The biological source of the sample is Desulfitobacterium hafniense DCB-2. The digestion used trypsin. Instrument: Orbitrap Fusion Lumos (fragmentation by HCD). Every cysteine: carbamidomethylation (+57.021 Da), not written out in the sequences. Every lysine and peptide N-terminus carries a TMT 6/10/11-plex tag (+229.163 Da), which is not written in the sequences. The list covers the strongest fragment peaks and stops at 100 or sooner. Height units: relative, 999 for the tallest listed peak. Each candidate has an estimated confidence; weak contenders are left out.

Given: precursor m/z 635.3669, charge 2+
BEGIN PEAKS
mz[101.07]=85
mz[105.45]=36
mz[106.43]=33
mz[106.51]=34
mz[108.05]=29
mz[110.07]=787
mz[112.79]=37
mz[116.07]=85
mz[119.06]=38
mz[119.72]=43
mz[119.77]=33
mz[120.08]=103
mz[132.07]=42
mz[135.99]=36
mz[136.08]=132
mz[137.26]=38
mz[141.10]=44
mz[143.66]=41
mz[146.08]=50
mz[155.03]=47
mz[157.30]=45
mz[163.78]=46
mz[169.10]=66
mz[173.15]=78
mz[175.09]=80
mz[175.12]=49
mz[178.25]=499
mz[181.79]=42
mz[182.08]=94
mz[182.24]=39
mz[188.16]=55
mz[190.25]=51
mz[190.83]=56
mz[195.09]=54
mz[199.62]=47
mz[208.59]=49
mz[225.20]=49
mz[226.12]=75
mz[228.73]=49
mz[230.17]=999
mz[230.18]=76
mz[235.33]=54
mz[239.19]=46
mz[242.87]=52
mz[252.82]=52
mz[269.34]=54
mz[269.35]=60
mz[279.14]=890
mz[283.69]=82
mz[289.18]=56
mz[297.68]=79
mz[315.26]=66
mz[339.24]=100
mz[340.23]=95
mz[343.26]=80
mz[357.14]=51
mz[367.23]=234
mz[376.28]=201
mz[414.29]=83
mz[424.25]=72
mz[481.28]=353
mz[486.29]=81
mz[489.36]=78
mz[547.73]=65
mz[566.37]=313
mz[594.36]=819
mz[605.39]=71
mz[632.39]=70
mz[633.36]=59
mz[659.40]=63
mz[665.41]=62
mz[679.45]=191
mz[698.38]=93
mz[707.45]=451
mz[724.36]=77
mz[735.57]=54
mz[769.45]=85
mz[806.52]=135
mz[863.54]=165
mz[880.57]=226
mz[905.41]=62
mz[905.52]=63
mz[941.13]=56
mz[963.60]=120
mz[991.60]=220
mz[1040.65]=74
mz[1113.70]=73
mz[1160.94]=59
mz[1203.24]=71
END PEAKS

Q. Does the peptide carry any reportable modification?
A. None.

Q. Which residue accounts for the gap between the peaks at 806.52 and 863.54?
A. A residue mass of 57.02, that of glycine (G), matches the observed gap of 57.02.

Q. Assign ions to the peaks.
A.
immonium Q: 101.07
immonium H: 110.07
immonium Y: 136.08
y1: 182.08
int(QP): 226.12
tag ion: 230.17
y2: 279.14
a1: 339.24
b1: 367.23
b2: 424.25
b3: 481.28
a4: 566.37
b4: 594.36
a5: 679.45
b5: 707.45
b6: 806.52
b7: 863.54
a8: 963.60
b8: 991.60

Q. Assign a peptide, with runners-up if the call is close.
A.
  HGGLIVGQPY (very strong)

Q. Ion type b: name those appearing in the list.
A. b1, b2, b3, b4, b5, b6, b7 and b8.

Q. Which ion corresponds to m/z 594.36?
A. The signal at m/z 594.36 corresponds to b4, namely the first 4 residues (HGGL), charge 1+.

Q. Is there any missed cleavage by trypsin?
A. No, none.